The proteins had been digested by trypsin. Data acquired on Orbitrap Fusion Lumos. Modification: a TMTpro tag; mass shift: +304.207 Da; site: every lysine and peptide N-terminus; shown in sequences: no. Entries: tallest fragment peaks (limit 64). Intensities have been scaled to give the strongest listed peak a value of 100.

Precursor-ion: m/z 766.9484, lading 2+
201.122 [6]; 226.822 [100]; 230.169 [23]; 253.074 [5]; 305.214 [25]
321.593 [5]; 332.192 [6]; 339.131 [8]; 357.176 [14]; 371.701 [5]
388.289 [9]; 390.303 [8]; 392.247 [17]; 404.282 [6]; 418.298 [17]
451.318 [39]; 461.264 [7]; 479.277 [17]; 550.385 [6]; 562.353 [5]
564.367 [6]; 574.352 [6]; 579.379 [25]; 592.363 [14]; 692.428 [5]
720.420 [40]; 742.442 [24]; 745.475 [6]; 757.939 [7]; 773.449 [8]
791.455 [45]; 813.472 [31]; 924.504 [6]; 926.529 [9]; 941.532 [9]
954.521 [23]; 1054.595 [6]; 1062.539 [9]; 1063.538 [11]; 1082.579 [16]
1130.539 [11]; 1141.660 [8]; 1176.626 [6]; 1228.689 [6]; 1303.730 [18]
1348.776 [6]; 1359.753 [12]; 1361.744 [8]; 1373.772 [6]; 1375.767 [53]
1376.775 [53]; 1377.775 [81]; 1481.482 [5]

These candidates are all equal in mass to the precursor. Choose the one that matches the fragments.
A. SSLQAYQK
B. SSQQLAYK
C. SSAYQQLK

Selected: A, SSLQAYQK. How many b and y ions match? 13 for A, 5 for B and 5 for C.

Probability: 0.99
Annotated peaks:
ion	m/z
y1	451.318
y2	579.379
y3	742.442
y4	813.472
y5	941.532
y7	1141.660
b1	392.247
b2	479.277
b3	592.363
b4	720.420
b5	791.455
b6	954.521
b7	1082.579
y2-NH3	562.353
y5-NH3	924.504
b2-H2O	461.264
b3-H2O	574.352
b5-H2O	773.449
a3	564.367
a4	692.428
a6	926.529
precursor-H2O^2+	757.939
cleaved tag	305.214